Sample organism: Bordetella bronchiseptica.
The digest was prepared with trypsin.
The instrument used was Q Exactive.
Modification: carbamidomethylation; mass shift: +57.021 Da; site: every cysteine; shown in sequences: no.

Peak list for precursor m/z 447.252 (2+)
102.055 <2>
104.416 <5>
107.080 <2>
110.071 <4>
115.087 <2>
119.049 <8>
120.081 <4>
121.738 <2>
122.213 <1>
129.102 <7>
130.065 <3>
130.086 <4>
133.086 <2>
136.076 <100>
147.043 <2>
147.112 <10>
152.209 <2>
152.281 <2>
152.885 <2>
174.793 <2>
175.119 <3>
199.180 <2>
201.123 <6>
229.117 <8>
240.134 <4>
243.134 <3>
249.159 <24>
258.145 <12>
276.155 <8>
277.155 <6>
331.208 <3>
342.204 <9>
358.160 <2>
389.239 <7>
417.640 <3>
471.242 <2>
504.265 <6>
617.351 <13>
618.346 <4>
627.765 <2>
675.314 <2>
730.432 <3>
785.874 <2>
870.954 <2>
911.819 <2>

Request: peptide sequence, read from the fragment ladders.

Precursor m/z 447.252 at 2+ works out to 892.489 Da neutral mass.

y ions in order from the C-terminus, measured from water plus a proton (19.018):
y1 147.112: +128.094 = K
y2 276.155: +129.043 = E
y3 389.239: +113.084 = L/I
y4 504.265: +115.026 = D
y5 617.351: +113.086 = L/I
y6 730.432: +113.081 = L/I
Delta mass, final y ion to intact peptide (MH+): 163.06 = Y

From a start of one proton (1.007), the b ions read from the N-terminal end:
b2 277.155: +276.148 = maybe L/I + Y; order not shown
b? 618.346: +341.191 = a gap that this step does not resolve
The gap from the last b ion to the whole peptide (MH+, less water) is 257.14, which corresponds to maybe E + K, or R + T; order not shown

We match the spectrum to YLLDIEK, calculated mass 892.491 Da. The mass differences alone cannot distinguish L from I.

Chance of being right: 99%
Identified fragments: 147.11 (y1) | 276.16 (y2) | 389.24 (y3) | 504.27 (y4) | 617.35 (y5) | 730.43 (y6) | 277.16 (b2) | 618.35 (b5) | 129.10 (y1-H2O) | 130.09 (y1-NH3) | 258.15 (y2-H2O) | 249.16 (a2) | 201.12 (int(LD-CO)) | 229.12 (int(LD)) | 243.13 (int(IE)) | 342.20 (int(LLD)) | 358.16 (int(DIE)) | 471.24 (int(LDIE)) | 102.06 (immonium E) | 136.08 (immonium Y)